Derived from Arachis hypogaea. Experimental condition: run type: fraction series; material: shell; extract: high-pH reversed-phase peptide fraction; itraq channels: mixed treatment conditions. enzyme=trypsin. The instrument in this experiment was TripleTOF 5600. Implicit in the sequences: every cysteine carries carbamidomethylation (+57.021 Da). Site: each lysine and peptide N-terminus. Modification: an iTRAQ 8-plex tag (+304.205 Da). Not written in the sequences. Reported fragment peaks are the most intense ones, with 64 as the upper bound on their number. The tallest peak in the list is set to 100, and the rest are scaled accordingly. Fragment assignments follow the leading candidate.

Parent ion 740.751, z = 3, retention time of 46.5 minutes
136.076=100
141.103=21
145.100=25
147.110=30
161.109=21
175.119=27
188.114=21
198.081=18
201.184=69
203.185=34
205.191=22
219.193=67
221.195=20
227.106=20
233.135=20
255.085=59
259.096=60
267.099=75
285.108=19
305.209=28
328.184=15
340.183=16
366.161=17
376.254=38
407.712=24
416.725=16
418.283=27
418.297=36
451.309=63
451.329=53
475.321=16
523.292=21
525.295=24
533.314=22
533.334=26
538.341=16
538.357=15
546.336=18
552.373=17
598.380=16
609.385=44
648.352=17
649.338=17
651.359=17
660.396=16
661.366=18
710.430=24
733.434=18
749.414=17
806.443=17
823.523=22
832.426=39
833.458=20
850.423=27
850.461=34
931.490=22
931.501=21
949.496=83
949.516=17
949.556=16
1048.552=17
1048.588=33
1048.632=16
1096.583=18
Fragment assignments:
136.076  imm(Y)
418.297  b1
533.314  b2
552.373  y2
609.385  y3
648.352  b3
710.430  y4
823.523  y5
832.426  b5-18
850.461  b5
931.501  b6-18
949.516  b6
1048.588  b7
Likeliest peptide: LDDTTVVVSYITGTK
Match confidence: 99%
Not ruled out: none
Mods: only the fixed ones
Monoisotopic mass: 2219.2510 Da
Matched intensity: 23%
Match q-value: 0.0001
Protein match: Protein phosphatase (Ahy_B06g086099, A0A444YWU5)
Protein positions: 480-494